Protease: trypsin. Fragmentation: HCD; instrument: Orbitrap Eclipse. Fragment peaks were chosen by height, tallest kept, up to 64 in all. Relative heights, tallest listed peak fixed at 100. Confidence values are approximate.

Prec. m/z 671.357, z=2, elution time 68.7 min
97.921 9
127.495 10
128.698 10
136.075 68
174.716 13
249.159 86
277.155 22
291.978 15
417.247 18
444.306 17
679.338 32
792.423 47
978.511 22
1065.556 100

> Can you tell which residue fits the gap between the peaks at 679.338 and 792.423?
The step is 113.085; leucine or isoleucine (L/I) has residue mass 113.084 and matches it.

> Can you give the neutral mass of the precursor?
In daltons, 1340.699, from (m/z − 1.00728) × 2.

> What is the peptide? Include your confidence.
YLSSVLFDELR
Match confidence: 99%

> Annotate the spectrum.
immonium Y: 136.075
a2: 249.159
b2: 277.155
y3: 417.247
y5: 679.338
y6: 792.423
y8: 978.511
y9: 1065.556